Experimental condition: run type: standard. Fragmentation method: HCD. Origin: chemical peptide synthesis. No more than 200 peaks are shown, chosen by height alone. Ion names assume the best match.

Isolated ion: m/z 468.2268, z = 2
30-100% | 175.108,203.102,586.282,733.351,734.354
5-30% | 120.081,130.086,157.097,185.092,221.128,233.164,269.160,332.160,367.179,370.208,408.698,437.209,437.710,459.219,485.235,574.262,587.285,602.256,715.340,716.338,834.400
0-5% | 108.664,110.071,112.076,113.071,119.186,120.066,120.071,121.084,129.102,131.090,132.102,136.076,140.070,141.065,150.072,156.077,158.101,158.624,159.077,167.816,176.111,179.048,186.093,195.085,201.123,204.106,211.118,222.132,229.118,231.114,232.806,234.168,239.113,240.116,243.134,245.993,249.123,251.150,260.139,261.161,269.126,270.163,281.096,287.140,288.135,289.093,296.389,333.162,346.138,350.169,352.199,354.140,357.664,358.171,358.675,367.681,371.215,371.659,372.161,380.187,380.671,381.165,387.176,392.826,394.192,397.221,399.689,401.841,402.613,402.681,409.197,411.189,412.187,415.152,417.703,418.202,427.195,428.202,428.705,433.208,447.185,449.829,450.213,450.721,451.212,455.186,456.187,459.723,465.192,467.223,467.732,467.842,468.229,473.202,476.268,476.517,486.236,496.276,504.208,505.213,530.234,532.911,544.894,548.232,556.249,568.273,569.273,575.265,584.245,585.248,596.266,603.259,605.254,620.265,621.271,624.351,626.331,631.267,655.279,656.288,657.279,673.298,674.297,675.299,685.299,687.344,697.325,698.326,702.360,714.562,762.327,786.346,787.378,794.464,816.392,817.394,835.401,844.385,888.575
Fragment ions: 110.071 is imm H | 120.081 is imm F | 121.084 is imm F iso1 | 132.102 is y1 | 175.108 is a2 | 176.111 is a2 iso1 | 185.092 is b2-H2O | 186.093 is b2-H2O iso1 | 203.102 is b2 | 204.106 is b2 iso1 | 211.118 is internal-TH-CO | 221.128 is internal-TF-CO | 222.132 is internal-TF-CO iso1 | 231.114 is internal-TF-H2O | 239.113 is internal-TH | 240.116 is internal-TH iso1 | 249.123 is internal-TF | 251.150 is y2-H2O | 269.160 is y2 | 270.163 is y2 iso1 | 332.160 is b3-H2O | 333.162 is b3-H2O iso1 | 350.169 is b3 | 352.199 is y3-H2O | 354.140 is internal-DTH | 358.171 is y6-H2O++ | 358.675 is y6-H2O++ iso1 | 367.179 is y6++ | 367.681 is y6++ iso1 | 370.208 is y3 | 371.215 is y3 iso1 | 402.681 is b7++ | 408.698 is y7-H2O++ | 409.197 is y7-H2O++ iso1 | 417.703 is y7++ | 418.202 is y7++ iso1 | 433.208 is b4-H2O | 455.186 is internal-TDTH | 456.187 is internal-TDTH iso1 | 459.219 is parent-H2O++ | 459.723 is parent-H2O++ iso1 | 467.223 is y4-H2O | 468.229 is parent++ | 485.235 is y4 | 486.236 is y4 iso1 | 548.232 is b5-H2O | 568.273 is y5-H2O | 569.273 is y5-H2O iso1 | 586.282 is y5 | 587.285 is y5 iso1 | 715.340 is y6-H2O | 716.338 is y6-H2O iso1 | 733.351 is y6 | 734.354 is y6 iso1 | 786.346 is b7-H2O | 816.392 is y7-H2O | 817.394 is y7-H2O iso1 | 834.400 is y7 | 835.401 is y7 iso1
Peptide: TTFTDTHL
Est. probability: 0.99
Formula: C41H62N10O15
Calculated monoisotopic mass: 934.4396 Da
Precursor mass error: -0.6 ppm
Matched intensity: 71%
Order not fixed by the main ion series: none